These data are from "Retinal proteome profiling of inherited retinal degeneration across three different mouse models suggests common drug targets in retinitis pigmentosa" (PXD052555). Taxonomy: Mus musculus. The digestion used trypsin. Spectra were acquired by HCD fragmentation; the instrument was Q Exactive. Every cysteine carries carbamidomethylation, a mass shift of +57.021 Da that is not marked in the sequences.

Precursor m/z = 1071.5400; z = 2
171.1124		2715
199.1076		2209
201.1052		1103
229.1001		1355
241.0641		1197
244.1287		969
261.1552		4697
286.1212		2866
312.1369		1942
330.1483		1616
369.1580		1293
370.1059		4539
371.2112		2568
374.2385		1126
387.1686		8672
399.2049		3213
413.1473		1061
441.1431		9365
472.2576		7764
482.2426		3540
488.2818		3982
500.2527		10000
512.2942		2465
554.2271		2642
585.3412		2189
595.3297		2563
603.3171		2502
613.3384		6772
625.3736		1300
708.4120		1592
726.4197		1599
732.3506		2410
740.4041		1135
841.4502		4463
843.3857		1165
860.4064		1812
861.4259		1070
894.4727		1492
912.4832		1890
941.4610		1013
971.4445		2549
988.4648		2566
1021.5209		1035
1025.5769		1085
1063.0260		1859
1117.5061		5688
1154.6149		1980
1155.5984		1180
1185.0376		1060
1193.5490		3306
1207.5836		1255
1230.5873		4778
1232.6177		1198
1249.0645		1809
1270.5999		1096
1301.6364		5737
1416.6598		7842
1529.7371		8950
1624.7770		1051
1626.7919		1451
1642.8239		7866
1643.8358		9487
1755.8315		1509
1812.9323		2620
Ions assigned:
261.1552	y2+
374.2385	y3+
488.2818	y4+
603.3171	y5+
732.3506	y6+
860.4064	y7+
988.4648	y8+
1117.5061	y9+
1230.5873	y10+
1301.6364	y11+
1416.6598	y12+
1529.7371	y13+
1642.8239	y14+
1812.9323	y16+
199.1076	b2+
330.1483	b3+
387.1686	b4+
500.2527	b5+
613.3384	b6+
726.4197	b7+
841.4502	b8+
912.4832	b9+
1025.5769	b10+
1154.6149	b11+
244.1287	y2-NH3+
843.3857	y7-NH3+
971.4445	y8-NH3+
312.1369	b3-H2O+
369.1580	b4-H2O+
482.2426	b5-H2O+
595.3297	b6-H2O+
708.4120	b7-H2O+
894.4727	b9-H2O+
171.1124	a2+
472.2576	a5+
585.3412	a6+
1063.0260	precursor-NH3++
201.1052	internal PM-CO
229.1001	internal PM
286.1212	internal PMG
399.2049	internal PMGI
625.3736	internal PMGIIL
1643.8358	y14+ 13C
Rank 1: TPMGIILDALEQQEDNINK
Reliability: 0.99
Formula: C91H152N24O33S
Calculated monoisotopic mass: 2141.0674 Da
Explained intensity: 78%
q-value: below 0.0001
Protein: PRA1 family protein 3 (Arl6ip5, Q8R5J9)
Protein positions: 160-178
Residues whose order the peaks leave open: T1-P2, N18-K19